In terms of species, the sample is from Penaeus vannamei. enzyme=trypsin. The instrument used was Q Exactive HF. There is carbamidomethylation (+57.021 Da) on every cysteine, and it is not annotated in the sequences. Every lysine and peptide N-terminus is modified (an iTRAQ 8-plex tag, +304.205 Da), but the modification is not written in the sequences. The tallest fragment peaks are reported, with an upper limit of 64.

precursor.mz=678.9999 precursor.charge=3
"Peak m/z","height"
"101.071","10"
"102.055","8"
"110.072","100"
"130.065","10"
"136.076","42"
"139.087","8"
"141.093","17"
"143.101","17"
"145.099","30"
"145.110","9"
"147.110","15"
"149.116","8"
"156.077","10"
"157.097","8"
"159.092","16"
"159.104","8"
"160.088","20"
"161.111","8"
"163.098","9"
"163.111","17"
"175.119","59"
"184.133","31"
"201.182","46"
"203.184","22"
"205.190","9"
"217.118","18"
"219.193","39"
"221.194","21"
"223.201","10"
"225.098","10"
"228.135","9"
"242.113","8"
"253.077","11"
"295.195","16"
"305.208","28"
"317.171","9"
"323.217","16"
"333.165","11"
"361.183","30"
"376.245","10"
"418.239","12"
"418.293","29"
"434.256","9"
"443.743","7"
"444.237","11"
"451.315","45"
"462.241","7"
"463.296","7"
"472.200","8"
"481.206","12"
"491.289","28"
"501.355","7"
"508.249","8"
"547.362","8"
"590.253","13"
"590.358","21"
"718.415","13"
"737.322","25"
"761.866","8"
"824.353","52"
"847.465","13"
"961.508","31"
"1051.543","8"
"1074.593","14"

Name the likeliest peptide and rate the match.
WVQENIHSFGGDADR
Estimated confidence: 99%

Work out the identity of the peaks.
175.119: y1, 361.183: y3, 590.253: y6, 737.322: y7, 824.353: y8, 481.206: y9^2, 491.289: b1, 590.358: b2, 718.415: b3, 847.465: b4, 961.508: b5, 1074.593: b6, 472.200: y9-H2O^2, 463.296: a1, 101.071: immonium Q, 102.055: immonium E, 110.072: immonium H, 159.092: immonium W

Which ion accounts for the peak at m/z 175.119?
The signal at m/z 175.119 corresponds to y1, namely the last residue (R), charge 1+.

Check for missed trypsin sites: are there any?
None were missed.